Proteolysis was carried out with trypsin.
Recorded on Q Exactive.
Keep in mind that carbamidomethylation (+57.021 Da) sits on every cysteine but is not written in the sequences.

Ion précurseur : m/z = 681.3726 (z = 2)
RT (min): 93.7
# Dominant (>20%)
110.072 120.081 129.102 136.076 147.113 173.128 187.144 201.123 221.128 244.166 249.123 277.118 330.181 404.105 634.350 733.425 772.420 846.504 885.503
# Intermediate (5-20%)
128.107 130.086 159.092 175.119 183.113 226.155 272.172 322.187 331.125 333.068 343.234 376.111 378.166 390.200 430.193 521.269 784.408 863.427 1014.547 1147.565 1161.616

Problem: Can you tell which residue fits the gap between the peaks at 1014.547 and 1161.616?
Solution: The distance between the peaks is 147.069, which fits the residue mass of phenylalanine (F), 147.068.

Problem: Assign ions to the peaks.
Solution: 120.081 imm. F | 129.102 y1-H2O | 130.086 y1-NH3 | 147.113 y1 | 173.128 a2 | 183.113 b2-H2O | 201.123 b2 | 221.128 int TF-CO | 226.155 y2-H2O | 244.166 y2 | 249.123 int TF | 277.118 int FE | 330.181 b3-H2O | 331.125 int NTD | 343.234 y3 | 378.166 int TFE | 390.200 int FEL | 430.193 int NTDV | 772.420 y7 | 885.503 y8 | 1014.547 y9 | 1161.616 y10

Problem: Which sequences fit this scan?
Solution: VTFELNTDVVPK
How sure: secure

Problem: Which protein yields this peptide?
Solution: Peptidyl-prolyl cis-trans isomerase (LOC127373105, A0A8C4HRW5), residues 50 to 61; it is shared, with other genes numbering 1.

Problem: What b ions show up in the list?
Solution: b2.

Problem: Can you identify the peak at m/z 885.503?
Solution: The peak at m/z 885.503 comes from y8, that is, the last 8 residues (LNTDVVPK), charge 1+.

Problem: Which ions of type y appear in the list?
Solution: y1, y2, y3, y7, y8, y9 and y10.